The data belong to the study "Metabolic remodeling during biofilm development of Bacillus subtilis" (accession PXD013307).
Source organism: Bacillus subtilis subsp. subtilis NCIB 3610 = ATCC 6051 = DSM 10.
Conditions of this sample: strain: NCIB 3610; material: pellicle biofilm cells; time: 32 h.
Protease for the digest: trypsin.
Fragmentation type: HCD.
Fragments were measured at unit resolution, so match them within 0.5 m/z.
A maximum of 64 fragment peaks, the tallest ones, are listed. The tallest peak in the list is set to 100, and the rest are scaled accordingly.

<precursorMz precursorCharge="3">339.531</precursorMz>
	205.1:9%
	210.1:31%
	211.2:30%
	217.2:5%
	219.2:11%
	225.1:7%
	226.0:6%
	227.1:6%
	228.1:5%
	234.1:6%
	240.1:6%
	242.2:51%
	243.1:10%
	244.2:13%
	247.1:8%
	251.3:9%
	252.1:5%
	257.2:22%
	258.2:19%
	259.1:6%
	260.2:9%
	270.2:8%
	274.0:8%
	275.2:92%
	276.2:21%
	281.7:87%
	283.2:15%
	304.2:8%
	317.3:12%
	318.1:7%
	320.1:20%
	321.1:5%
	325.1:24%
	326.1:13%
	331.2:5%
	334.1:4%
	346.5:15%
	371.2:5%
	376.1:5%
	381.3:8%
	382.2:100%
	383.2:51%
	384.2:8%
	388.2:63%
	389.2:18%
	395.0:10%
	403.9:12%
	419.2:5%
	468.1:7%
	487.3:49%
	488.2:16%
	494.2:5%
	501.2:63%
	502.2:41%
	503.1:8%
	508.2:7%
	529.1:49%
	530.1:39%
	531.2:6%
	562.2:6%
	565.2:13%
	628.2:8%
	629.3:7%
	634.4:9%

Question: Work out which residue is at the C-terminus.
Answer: Lysine, written K.

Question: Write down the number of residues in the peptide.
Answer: Residue count: 9.

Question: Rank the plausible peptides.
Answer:
1. [Gln->pyro-Glu]-QVDGFVIKK (high)

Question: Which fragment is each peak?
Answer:
- y4^2, 244.2
- y2, 275.2
- y6^2, 346.5
- y3, 388.2
- y3 M+1, 389.2
- y7^2, 403.9
- y4, 487.3
- y4 M+1, 488.2
- y5, 634.4

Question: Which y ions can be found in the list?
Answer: y2, y3, y4, y5, y6 and y7.

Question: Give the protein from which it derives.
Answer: Aconitate hydratase A (citB, P09339), residues 59 to 67.